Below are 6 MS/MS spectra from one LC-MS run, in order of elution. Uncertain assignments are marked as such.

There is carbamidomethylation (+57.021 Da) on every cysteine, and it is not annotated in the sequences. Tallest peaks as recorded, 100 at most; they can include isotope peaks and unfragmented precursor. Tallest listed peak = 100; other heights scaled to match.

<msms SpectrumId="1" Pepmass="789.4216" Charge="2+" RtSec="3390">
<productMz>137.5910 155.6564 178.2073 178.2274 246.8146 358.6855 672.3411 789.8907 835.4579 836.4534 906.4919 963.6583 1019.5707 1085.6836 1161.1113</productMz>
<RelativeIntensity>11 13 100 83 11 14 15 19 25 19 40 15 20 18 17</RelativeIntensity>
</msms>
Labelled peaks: 672.34 = b5 | 835.46 = y7 | 906.49 = y8 | 1019.57 = y9
Candidates, best first:
- MGQK[GG]IAPYSVEIK | 90%
Calculated monoisotopic mass: 1576.8283 Da
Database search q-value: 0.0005

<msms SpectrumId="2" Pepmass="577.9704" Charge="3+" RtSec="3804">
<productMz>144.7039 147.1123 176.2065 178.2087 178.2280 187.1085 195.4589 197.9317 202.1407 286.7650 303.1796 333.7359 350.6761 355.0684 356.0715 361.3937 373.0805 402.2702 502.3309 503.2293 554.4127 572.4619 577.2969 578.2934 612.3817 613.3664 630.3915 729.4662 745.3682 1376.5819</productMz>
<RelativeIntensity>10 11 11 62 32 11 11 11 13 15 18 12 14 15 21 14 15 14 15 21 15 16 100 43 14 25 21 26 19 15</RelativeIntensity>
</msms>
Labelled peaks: 147.11 = y1 | 502.33 = y3 | 503.23 = b4 | 612.38 = y4-H2O | 613.37 = y4-NH3 | 630.39 = y4 | 729.47 = y5 | 745.37 = b6
Candidates, best first:
- NQM[Oxidation]LIEEEVQK[GG]LK | 95%
- NQM[Oxidation]LIEEEVQKLK[GG] | 5%
Positional isomers that this scan does not fully resolve.
Calculated monoisotopic mass: 1730.8873 Da
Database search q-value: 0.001

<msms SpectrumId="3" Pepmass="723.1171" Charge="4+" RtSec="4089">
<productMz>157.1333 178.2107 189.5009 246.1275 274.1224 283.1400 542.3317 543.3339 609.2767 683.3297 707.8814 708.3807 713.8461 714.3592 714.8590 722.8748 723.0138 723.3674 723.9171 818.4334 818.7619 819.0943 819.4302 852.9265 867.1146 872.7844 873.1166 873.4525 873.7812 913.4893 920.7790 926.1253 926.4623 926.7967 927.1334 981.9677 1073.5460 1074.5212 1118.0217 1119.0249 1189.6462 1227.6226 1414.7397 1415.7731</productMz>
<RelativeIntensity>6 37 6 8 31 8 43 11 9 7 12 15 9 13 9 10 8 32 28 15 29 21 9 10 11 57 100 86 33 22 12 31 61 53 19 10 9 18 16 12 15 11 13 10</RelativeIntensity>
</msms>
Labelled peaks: 246.13 = a2 | 274.12 = b2 | 283.14 = internal PGQ | 542.33 = y5 | 543.33 = y5 M+1 | 707.88 = y12 2+ | 708.38 = y12 2+ M+1 | 818.43 = y20 3+ | 818.76 = y20 3+ M+1 | 819.09 = y20 3+ M+2 | 819.43 = y20 3+ M+3 | 872.78 = y21 3+ | 873.12 = y21 3+ M+1 | 873.45 = y21 3+ M+2 | 873.78 = y21 3+ M+3 | 913.49 = y8 | 926.13 = y22 3+ | 926.46 = y22 3+ M+1 | 926.80 = y22 3+ M+2 | 927.13 = y22 3+ M+3 | 1118.02 = b17 2+ | 1189.65 = y10 | 1414.74 = y12
Candidates, best first:
- LCYSSDHEK[GG]LKPQYLEELPGQLK | 50%
- LCYSSDHEKLK[GG]PQYLEELPGQLK | 40%
Positional isomers that this scan does not fully resolve.

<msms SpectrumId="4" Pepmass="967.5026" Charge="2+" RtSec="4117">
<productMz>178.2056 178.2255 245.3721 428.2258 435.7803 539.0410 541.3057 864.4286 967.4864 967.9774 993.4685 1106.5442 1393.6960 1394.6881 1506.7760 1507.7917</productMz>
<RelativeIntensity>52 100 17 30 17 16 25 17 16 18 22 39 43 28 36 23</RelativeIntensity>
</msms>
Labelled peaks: 428.23 = b3 | 541.31 = b4 | 864.43 = y7 | 993.47 = y8 | 1106.54 = y9 | 1393.70 = y12 | 1394.69 = y12 M+1 | 1506.78 = y13 | 1507.79 = y13 M+1
Candidates, best first:
- NAK[GG]ISSLLEEQFQQGK | 90%
Calculated monoisotopic mass: 1932.9905 Da
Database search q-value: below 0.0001

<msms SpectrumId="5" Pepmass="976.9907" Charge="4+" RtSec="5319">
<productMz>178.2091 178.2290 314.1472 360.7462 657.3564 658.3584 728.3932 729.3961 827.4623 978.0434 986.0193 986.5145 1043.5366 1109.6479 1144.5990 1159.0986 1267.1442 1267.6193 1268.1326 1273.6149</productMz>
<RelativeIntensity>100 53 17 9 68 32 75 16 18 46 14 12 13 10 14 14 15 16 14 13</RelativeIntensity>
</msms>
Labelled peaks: 314.15 = b3 | 657.36 = y6 | 658.36 = y6 M+1 | 728.39 = y7 | 729.40 = y7 M+1 | 827.46 = y8 | 1043.54 = y10 | 1144.60 = y11 | 1267.14 = b22 2+ | 1273.61 = y12
Candidates, best first:
- GQQLVMMPNK[GG]HNVEVLGILSDDVETDTVAPGENLK | 60%
- none of these | 40%

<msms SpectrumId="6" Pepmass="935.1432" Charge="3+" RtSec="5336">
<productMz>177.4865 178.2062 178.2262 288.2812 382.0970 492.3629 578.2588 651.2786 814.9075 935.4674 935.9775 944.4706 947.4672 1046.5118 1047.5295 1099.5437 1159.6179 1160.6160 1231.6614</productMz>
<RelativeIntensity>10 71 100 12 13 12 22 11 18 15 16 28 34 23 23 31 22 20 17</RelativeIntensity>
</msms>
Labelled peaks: 578.26 = y5 | 944.47 = b8 | 947.47 = y8 | 1046.51 = y9 | 1159.62 = y10 | 1160.62 = y10 M+1
Candidates, best first:
- [Gln->pyro-Glu]-QVYVDKVEK[GG]MQQALVQLQAACEK | 55%
- none of these | 45%

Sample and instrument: Organism(s): Homo sapiens. Conditions of this sample: strain: HEK293T; material: cells; genotype: mysterin RING finger and ATPase mutant (H4014N/K2426A/K2775A) overexpression; extract: K-ε-GG ubiquitin remnant peptide enrichment. Enzymatic digestion was performed using trypsin. Fragmentation: HCD; instrument: Orbitrap Fusion Lumos.